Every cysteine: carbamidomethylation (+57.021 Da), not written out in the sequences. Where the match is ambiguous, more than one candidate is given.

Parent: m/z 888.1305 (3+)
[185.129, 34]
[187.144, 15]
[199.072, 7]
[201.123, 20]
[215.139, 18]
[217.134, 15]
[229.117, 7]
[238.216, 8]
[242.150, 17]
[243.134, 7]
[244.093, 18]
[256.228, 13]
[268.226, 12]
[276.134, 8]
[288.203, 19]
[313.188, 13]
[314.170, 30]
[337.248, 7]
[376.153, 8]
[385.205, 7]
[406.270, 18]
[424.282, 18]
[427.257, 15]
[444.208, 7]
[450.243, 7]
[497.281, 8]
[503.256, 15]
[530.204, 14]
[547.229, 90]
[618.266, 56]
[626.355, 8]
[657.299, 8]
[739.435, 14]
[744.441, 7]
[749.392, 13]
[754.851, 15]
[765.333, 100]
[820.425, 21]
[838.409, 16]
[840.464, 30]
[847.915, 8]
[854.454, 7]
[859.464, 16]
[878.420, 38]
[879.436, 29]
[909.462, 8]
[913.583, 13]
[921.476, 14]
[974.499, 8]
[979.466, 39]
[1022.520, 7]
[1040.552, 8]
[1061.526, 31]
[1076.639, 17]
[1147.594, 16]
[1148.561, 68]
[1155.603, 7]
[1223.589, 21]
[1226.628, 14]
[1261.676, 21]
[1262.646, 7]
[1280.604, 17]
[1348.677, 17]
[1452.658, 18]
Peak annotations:
* 547.229 = y4
* 618.266 = y5
* 765.333 = y6
* 878.420 = y7
* 979.466 = y8
* 1223.589 = y10
* 1280.604 = y11
* 1452.658 = y13
* 185.129 = b2
* 314.170 = b3
* 427.257 = b4
* 626.355 = b6
* 739.435 = b7
* 530.204 = y4-NH3
* 187.144 = internal LT-CO
* 215.139 = internal LT
* 242.150 = internal QL
* 243.134 = internal LE
* 244.093 = internal AGD
* 313.188 = internal IAQ
Interpretation: ALEIAQLTSVLAGDGPFTIFAPCDR 0.90
Chemical formula: C119H188N30O37S | Monoisotopic mass: 2661.3472 Da | Mass error: +8.4 ppm | Explained intensity: 48% | Cleavages seen: 13 of 24 | Source protein: FAS1 domain-containing protein (DPMN_120420, A0A9D4GN94) | Stretches of unproven order: A1-L2, A5-Q6, T8-A12, G13-D14, P16-F17, P22-R25

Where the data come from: The sample originates from Dreissena polymorpha. The digest was prepared with trypsin. The instrument was Q Exactive.